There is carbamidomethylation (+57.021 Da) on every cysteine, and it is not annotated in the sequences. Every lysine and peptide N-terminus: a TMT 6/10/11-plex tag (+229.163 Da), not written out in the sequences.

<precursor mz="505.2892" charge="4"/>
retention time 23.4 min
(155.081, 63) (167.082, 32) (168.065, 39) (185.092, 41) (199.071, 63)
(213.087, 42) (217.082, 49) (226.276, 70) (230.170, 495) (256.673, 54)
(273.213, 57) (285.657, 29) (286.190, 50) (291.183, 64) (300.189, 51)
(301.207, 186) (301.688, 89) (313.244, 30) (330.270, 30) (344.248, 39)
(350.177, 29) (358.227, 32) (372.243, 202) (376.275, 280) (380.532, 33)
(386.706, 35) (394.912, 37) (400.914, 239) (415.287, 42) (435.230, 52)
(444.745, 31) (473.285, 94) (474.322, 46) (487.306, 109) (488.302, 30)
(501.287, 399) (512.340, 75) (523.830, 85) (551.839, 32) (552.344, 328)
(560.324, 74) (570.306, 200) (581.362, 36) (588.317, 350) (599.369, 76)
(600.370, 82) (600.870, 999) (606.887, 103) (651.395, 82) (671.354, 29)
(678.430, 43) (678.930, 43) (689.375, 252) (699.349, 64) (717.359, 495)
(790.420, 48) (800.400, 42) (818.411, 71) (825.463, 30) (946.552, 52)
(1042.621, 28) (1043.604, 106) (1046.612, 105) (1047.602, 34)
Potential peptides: {"AAESETPGKSPEK": "confident"}
Elemental formula: C79[13C]12H151N18[15N]3O29 | Calculated monoisotopic mass: 2017.1300 Da | Backbone bonds with an ion: 10 of 12 | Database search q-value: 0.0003 | Protein match: Ribosomal L1 domain-containing protein 1 (RSL1D1, O76021) | Species: Homo sapiens | Order not fixed by the main ion series: K9-S10, P11-E12
Fragment assignments:
* 155.081 = internal PG
* 167.082 = internal SP-H2O
* 185.092 = internal SP
* 199.071 = internal ES-H2O
* 217.082 = internal ES
* 230.170 = tag ion
* 273.213 = a1
* 301.207 = b1
* 301.688 = y3^2
* 344.248 = a2
* 372.243 = b2
* 376.275 = y1
* 400.914 = y7^3
* 415.287 = internal GK
* 487.306 = y2-H2O
* 501.287 = b3
* 512.340 = internal PGK
* 523.830 = y5^2
* 552.344 = y6^2
* 560.324 = a4
* 570.306 = b4-H2O
* 588.317 = b4
* 599.369 = internal PGKS
* 600.870 = y7^2
* 651.395 = y8^2
* 699.349 = b5-H2O
* 717.359 = b5
* 800.400 = b6-H2O
* 818.411 = b6
* 825.463 = internal PGKSPE

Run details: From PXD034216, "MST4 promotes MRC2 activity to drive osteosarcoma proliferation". The sample under study is from Homo sapiens. Recorded for this sample: strain: SaOS-2; material: osteosarcoma cells; tmt mix: MST4 overexpression and empty vector control, three replicates each. Digestion: trypsin. Instrument: Orbitrap Fusion, HCD.